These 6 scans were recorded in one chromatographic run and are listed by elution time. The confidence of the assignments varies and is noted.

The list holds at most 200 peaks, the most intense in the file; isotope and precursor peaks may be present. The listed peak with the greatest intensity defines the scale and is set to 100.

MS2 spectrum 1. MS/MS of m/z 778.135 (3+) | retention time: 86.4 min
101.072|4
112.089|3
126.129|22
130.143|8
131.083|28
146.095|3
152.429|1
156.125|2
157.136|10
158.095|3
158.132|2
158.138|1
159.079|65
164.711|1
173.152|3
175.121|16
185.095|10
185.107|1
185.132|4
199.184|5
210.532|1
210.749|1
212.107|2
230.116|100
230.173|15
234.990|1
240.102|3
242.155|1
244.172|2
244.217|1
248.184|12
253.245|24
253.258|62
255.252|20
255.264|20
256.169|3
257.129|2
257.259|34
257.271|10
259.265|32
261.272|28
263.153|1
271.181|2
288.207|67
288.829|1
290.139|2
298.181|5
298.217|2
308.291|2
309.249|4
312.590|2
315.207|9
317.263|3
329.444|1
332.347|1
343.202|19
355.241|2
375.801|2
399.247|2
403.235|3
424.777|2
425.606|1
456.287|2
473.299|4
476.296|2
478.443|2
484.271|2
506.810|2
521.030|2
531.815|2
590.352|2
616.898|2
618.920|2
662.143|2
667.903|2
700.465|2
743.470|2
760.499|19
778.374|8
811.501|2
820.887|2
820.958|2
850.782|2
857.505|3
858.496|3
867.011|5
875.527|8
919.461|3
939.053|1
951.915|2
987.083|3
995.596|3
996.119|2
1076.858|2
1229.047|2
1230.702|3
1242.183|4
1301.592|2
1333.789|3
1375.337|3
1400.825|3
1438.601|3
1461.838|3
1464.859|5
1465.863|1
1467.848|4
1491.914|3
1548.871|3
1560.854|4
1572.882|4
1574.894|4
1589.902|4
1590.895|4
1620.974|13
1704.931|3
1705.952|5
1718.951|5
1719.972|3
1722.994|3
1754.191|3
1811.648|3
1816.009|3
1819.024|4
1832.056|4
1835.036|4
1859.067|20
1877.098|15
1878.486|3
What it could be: {"SAALIQQSTTVK[+229.1629]DK[+229.1629]DIR": "99%"}
Modified residues: a TMT 6/10/11-plex tag on K12 and a TMT 6/10/11-plex tag on K14 | Intensity explained: 46% | Cleavages seen: 11 of 16
Assigned peaks:
230.12  b3
288.21  y2
159.08  b2
126.13  tag reporter
760.50  y4
343.20  b4
175.12  y1
230.17  tag ion
1877.10  y12
1620.97  y10
157.14  AL-CO internal
315.21  a4
875.53  y5
130.14  tag reporter
473.30  K[+229.1629]D internal
185.13  AL internal
101.07  imm. Q
858.50  y5-NH3
256.17  AAL internal
987.08  y13-NH3²⁺
158.10  y1-NH3
112.09  imm. R-NH3
403.24  y3
995.60  y13²⁺
298.22  ALI internal
257.13  QQ internal
456.29  b5
616.90  y6²⁺
212.11  b3-H2O
271.18  y2-NH3
743.47  y4-NH3
355.24  LIQ internal
290.14  STT internal
939.05  y12²⁺
242.16  IQ internal
158.14  AL-CO internal 13C

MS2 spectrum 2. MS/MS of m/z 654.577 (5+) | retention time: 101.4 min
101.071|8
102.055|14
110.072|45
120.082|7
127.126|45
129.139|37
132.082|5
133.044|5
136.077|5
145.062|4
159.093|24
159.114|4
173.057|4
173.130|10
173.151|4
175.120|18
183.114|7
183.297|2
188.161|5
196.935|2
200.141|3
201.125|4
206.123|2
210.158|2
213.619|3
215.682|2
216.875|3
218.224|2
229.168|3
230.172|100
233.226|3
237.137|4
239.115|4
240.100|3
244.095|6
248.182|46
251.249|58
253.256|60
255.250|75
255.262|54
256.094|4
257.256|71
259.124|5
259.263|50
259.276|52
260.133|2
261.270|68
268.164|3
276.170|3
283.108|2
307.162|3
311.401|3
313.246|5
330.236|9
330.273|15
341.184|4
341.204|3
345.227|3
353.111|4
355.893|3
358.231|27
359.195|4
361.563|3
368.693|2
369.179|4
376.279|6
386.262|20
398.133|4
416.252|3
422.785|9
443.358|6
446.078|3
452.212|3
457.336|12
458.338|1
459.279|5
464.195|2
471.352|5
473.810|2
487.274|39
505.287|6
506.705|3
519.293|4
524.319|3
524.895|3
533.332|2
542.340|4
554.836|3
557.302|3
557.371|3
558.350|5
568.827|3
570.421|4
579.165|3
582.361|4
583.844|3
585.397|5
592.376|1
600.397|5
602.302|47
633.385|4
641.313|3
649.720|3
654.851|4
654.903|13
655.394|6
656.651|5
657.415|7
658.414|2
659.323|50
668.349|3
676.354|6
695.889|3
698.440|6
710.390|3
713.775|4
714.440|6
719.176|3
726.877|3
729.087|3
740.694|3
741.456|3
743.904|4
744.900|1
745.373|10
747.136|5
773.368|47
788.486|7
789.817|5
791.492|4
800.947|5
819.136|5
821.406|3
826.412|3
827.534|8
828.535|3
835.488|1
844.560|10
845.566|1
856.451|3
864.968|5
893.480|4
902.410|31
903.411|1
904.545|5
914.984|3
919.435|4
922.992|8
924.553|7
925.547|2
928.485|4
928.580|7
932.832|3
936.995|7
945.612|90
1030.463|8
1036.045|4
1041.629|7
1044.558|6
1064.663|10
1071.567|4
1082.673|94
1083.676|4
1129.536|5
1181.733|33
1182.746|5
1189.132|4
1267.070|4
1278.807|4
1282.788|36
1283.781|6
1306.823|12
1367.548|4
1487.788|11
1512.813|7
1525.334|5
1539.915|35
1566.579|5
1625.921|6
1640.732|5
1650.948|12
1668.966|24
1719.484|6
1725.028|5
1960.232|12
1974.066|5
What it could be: {"[+229.1629]-QEN[+0.9840]GNEQVK[+229.1629]IEGSLTVHTAAK[+229.1629]GLR via the M+1 peak": "90%"}
Modified residues: a TMT 6/10/11-plex tag on the N-terminus, deamidation on N3, a TMT 6/10/11-plex tag on K9 and a TMT 6/10/11-plex tag on K21 | Intensity explained: 51% | Cleavages seen: 20 of 23
Assigned peaks:
230.17  tag ion
1082.67  y8
945.61  y7
659.32  b4
602.30  b3
773.37  b5
127.13  tag reporter
110.07  imm. H
487.27  b2
129.14  tag reporter
1282.79  y10
1539.92  y13
1181.73  y9
902.41  b6
358.23  b1
1668.97  y14
175.12  y1
102.06  imm. E
1650.95  y14-H2O
457.34  VK[+229.1629] internal
1064.66  y8-H2O
844.56  y6
745.37  a5
173.13  SL-CO internal
422.79  y6²⁺
330.24  a1
101.07  imm. Q
827.53  y6-NH3
1030.46  b7
657.42  K[+229.1629]IEG internal
937.00  b13²⁺
928.58  y7-NH3
183.11  SL-H2O internal
1283.78  y10 13C
443.36  K[+229.1629]I-CO internal
698.44  y11²⁺
714.44  EQVK[+229.1629] internal
244.10  NE internal
585.40  QVK[+229.1629] internal
459.28  a2
864.97  b11²⁺
1182.75  y9 13C
1129.54  b8
600.40  K[+229.1629]IE internal
471.35  K[+229.1629]I internal
145.06  GS internal
743.90  b9²⁺
359.20  GSLT internal
713.78  y16³⁺
239.12  HT internal
1083.68  y8 13C
173.06  N[+0.9840]G internal
201.13  SL internal
633.39  y10-NH3²⁺
237.14  VH internal
893.48  b12²⁺
570.42  VK[+229.1629]I internal
928.49  b13-NH3²⁺
856.45  b11-NH3²⁺
641.31  b4-H2O
361.56  y8³⁺
345.23  y3
828.54  y6-NH3 13C
658.41  K[+229.1629]IEG internal 13C
458.34  VK[+229.1629] internal 13C
903.41  b6 13C
845.57  y6 13C

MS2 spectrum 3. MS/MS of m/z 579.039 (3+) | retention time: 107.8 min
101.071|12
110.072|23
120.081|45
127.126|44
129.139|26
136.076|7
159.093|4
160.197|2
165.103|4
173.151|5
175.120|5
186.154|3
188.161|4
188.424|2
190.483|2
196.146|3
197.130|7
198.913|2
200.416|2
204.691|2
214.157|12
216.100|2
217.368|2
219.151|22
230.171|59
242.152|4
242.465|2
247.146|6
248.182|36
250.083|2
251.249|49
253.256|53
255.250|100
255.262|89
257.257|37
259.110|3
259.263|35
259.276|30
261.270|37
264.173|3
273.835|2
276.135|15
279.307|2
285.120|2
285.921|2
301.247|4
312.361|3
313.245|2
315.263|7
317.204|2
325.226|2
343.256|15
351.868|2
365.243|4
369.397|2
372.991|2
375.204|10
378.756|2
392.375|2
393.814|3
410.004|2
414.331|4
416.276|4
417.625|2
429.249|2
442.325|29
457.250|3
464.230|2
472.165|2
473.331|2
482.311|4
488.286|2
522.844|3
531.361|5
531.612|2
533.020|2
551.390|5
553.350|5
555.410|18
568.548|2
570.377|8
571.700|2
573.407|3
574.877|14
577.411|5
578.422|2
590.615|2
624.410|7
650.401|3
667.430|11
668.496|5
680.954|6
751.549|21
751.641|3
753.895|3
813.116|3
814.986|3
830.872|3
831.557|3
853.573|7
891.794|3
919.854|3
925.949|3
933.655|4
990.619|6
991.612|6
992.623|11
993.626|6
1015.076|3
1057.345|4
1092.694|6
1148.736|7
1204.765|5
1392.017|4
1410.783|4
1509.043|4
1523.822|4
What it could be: {"VFQLVSQSLK[+229.1629]K[+229.1629]": "80%"}
Assigned peaks:
230.17  tag ion
120.08  imm. F
127.13  tag reporter
129.14  tag reporter
219.15  a2
574.88  y6²⁺
101.07  imm. Q
375.20  b3
624.41  y7²⁺
1148.74  y6
247.15  b2
680.95  y8²⁺
531.36  y5²⁺
933.66  y4
522.84  y5-NH3²⁺
488.29  b4

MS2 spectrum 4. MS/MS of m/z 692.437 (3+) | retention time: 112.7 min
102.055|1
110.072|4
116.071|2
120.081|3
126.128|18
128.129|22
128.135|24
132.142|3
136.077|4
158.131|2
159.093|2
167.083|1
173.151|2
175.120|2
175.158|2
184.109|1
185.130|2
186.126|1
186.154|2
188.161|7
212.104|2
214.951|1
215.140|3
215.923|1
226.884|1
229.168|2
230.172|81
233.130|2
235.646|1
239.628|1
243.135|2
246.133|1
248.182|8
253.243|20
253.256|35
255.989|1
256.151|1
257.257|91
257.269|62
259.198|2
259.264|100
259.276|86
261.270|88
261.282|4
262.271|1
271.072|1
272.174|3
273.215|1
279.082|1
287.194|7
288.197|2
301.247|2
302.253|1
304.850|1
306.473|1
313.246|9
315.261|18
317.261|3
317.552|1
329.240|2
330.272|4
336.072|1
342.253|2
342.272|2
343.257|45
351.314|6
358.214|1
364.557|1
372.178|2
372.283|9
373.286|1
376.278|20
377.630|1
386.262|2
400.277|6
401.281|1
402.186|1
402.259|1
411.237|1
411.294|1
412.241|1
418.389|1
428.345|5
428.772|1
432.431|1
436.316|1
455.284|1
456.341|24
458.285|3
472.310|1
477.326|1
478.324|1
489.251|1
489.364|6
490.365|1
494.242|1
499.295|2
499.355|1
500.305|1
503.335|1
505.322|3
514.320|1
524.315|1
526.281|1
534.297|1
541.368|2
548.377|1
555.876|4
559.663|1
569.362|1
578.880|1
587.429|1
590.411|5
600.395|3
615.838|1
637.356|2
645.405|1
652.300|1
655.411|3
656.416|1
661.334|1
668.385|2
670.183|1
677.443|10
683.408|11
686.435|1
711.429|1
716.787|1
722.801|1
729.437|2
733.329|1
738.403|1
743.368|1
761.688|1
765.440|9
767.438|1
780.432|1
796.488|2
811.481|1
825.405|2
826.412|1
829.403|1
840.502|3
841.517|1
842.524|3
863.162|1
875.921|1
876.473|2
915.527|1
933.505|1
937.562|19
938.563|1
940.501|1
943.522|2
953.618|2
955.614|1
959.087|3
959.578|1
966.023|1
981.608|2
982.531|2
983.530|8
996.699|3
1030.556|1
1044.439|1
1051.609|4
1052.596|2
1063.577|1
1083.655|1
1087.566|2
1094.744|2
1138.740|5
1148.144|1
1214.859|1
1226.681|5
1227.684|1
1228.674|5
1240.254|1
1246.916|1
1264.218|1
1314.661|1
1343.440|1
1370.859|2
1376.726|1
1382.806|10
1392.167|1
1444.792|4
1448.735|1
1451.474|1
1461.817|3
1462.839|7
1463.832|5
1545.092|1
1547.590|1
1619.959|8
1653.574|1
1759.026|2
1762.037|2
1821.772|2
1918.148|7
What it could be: {"[+229.1629]-LIPNK[+229.1629]NPYSTIK[+229.1629]": "75%"}
Assigned peaks:
230.17  tag ion
343.26  b1
128.14  tag reporter
456.34  b2
128.13  tag reporter
376.28  y1
937.56  y6
315.26  a1
126.13  tag reporter
677.44  y4
1619.96  y10
287.19  y3-NH3²⁺
489.36  y2
428.35  a2
1138.74  b6
590.41  y3
1051.61  y7
136.08  imm. Y
840.50  y5
938.56  y6 13C
841.52  b11-H2O²⁺
686.44  prec-H2O³⁺
490.37  y2 13C

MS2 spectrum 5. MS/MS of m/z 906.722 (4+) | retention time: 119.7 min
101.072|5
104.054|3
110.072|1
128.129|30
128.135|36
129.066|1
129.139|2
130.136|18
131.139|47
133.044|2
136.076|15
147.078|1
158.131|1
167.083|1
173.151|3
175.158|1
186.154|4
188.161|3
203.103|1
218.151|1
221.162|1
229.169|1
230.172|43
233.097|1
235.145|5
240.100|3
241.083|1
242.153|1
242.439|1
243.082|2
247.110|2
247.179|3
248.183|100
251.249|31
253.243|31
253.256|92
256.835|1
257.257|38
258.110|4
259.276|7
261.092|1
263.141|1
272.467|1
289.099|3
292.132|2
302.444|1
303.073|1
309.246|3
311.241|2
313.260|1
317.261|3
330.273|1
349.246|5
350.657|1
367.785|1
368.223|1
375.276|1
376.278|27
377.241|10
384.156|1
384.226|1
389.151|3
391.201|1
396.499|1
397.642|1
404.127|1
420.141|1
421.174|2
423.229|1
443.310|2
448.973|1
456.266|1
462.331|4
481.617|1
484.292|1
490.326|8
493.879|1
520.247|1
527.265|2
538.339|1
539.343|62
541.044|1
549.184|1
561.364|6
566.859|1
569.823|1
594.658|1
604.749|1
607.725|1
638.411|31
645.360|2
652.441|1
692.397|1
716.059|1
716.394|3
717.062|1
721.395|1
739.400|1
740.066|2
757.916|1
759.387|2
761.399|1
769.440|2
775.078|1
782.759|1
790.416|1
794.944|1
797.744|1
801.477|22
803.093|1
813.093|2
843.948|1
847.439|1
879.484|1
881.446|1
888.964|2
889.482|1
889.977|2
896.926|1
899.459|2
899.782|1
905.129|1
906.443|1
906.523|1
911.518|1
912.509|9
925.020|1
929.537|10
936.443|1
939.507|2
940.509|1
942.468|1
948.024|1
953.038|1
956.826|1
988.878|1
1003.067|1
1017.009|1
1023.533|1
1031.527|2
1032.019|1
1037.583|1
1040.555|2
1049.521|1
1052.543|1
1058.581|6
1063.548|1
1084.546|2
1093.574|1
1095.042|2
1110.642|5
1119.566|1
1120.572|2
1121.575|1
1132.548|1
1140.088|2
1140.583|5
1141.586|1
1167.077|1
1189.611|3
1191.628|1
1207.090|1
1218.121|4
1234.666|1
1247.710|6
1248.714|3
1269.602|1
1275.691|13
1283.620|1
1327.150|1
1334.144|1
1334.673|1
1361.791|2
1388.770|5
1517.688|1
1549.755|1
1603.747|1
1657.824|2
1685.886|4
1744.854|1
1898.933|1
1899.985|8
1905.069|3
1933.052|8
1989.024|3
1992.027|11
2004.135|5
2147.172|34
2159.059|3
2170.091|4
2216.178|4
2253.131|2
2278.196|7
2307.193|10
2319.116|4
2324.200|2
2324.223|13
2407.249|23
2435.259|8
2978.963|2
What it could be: {"[+229.1629]-TK[+229.1629]FLAC[+57.0215]STHLGSGNVDC[+57.0215]QMEQYVYK[+229.1629]": "90%"}
Modified residues: a TMT 6/10/11-plex tag on the N-terminus, a TMT 6/10/11-plex tag on K2, carbamidomethylation on C6, carbamidomethylation on C17 and a TMT 6/10/11-plex tag on K25 | Intensity explained: 44% | Cleavages seen: 10 of 24
Assigned peaks:
539.34  y2
131.14  tag reporter
230.17  tag ion
128.14  tag reporter
2147.17  b16
638.41  y3
128.13  tag reporter
376.28  y1
2407.25  a18
801.48  y4
130.14  tag reporter
136.08  imm. Y
929.54  y5
2307.19  b17
912.51  y5-NH3
2435.26  b18
1933.05  b14
1058.58  y6
101.07  imm. Q
1218.12  b18²⁺
1905.07  a14
104.05  imm. M
389.15  QME internal
1189.61  y7
716.39  b16³⁺
1040.56  y6-H2O
421.17  EQY internal
133.04  imm. C(cam)
129.14  tag reporter
110.07  imm. H
404.13  DC[+57.0215]Q internal
391.20  QYV internal
549.18  C[+57.0215]QME internal
420.14  C[+57.0215]QM internal
520.25  EQYV internal

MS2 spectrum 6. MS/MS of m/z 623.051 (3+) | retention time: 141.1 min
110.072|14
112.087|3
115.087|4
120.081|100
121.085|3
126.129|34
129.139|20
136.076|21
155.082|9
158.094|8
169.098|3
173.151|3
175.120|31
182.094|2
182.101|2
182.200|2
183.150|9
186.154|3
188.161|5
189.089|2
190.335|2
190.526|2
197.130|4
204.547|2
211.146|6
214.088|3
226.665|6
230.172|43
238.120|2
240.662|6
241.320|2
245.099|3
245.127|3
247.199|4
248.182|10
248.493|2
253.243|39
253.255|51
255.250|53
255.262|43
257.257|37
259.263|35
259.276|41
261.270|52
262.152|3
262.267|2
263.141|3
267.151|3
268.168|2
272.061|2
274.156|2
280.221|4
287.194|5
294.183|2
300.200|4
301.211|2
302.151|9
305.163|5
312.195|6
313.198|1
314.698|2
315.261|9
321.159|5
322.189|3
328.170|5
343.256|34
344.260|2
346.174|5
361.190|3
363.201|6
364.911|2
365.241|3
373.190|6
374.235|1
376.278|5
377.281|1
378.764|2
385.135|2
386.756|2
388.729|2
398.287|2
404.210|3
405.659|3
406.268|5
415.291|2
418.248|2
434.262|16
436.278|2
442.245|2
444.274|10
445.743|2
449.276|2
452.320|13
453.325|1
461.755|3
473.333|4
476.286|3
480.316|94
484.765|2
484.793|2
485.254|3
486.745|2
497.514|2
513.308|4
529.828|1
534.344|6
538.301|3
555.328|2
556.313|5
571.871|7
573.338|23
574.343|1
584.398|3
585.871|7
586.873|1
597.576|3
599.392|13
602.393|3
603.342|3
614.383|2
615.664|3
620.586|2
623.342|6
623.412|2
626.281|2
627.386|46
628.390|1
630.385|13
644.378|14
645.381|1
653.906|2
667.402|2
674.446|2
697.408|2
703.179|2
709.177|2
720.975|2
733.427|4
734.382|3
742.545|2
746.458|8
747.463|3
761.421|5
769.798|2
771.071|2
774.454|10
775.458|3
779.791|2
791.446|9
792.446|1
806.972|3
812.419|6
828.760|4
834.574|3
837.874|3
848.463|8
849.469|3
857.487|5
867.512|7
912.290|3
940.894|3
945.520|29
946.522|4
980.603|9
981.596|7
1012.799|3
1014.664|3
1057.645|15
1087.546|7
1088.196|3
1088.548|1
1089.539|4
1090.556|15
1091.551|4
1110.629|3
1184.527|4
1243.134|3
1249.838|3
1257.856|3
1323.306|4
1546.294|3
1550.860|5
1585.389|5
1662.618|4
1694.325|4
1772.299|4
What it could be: {"[+229.1629]-K[+229.1629]ANDLGLYVIFR": "50%"}
Assigned peaks:
120.08  imm. F
230.17  tag ion
126.13  tag reporter
175.12  y1
136.08  imm. Y
129.14  tag reporter
434.26  y7²⁺
1057.65  b6
444.27  b4²⁺
980.60  y8
158.09  y1-NH3
585.87  b7²⁺
867.51  y7
534.34  y4
305.16  y2-NH3
112.09  imm. R-NH3
121.09  imm. F 13C
322.19  y2
667.40  b8²⁺
697.41  y5
418.25  y3-NH3
386.76  b3²⁺

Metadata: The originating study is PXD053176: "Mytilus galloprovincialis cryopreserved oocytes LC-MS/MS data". The sample material stems from Mytilus galloprovincialis. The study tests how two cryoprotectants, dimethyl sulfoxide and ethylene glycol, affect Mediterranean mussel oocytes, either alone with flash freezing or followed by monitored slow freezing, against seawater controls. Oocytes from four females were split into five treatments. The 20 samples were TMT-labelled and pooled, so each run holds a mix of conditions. Protein extraction, acetone precipitation, TCEP reduction, iodoacetamide alkylation, trypsin digestion, TMT10plex labelling, multiplexing and pre-fractionation into 8 fractions; LC-ESI-MS/MS on an LTQ Orbitrap Elite. Conditions of this sample: material: oocytes; multiplexed conditions: seawater control, DMSO 1.5 M, ethylene glycol 1.5 M, each cryoprotectant with flash freezing or monitored slow freezing; fraction: 8. The digestion used trypsin. Analysis was carried out on LTQ Orbitrap Elite.